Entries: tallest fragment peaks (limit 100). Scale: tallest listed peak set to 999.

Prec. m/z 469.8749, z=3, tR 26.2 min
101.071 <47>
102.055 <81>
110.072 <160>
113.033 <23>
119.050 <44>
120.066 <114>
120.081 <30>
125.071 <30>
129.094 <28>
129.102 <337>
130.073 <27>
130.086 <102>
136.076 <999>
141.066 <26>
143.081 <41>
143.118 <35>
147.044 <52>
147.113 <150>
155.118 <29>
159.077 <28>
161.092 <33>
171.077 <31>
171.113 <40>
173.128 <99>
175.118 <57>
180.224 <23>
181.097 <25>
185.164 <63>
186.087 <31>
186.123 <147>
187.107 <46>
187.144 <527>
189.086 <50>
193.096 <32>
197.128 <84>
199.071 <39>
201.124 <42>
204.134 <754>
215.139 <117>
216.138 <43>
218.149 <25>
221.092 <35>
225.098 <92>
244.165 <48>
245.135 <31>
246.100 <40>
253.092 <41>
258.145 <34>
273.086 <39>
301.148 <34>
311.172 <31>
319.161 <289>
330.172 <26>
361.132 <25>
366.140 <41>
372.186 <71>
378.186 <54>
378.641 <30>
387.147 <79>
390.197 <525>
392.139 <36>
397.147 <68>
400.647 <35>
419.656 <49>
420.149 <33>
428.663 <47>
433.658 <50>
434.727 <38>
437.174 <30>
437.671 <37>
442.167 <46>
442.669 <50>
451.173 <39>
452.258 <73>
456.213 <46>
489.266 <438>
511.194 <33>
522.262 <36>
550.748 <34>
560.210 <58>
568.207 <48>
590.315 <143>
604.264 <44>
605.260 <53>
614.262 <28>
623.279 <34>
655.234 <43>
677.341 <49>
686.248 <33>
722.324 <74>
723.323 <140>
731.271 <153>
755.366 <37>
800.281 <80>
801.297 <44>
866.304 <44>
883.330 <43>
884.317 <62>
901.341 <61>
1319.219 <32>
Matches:
* YGSHDGNSTVADGK: 99%
Modifications: none
Monoisotopic mass: 1406.6062 Da
Mass error: -2.4 ppm
Bond coverage: 10 of 13
Source protein: Protein Jumonji (Jarid2, Q62315)
Residues: 1108-1121
Organism: Mus musculus
Measured neutral mass: 1406.603 Da
Stretches of unproven order: Y1-G2, H4-D5, G6-N7
Peak assignments: 136.076 -> Imm-Y, 204.134 -> y2, 390.197 -> y4, 489.266 -> y5, 129.102 -> y1-18, 319.161 -> y3, 110.072 -> Imm-H, 731.271 -> b7, 147.113 -> y1, 186.123 -> y2-18, 590.315 -> y6, 130.086 -> y1-17, 173.128 -> internal TV-28, 225.098 -> internal SH, 372.186 -> y4-18, 397.147 -> internal GSHD, 901.341 -> b9-18, 560.210 -> b5, 189.086 -> internal ST, 677.341 -> y7, 187.107 -> y2-17, 201.124 -> internal TV, 253.092 -> internal HD, 366.140 -> b7^2, 171.113 -> internal VA, 451.173 -> b9-18^2, 400.647 -> b8-18^2, 221.092 -> b2, 143.118 -> internal VA-28, 301.148 -> y3-18, 550.748 -> y11^2, 161.092 -> internal ST-28, 193.096 -> a2, 171.077 -> internal ST-18, 245.135 -> y5^2, 614.262 -> y13-17^2, 330.172 -> y7-18^2

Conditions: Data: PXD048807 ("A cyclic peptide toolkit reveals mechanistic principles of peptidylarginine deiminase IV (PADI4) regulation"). In terms of species, the sample is from Mus musculus. Sample conditions: strain: E14 mouse embryonic stem cells; material: cell lysate; genotype: stable expression of human PADI4; extract: cyclic peptide pull-down. The proteins were cleaved with trypsin. Acquisition details: instrument Q Exactive, fragmentation HCD.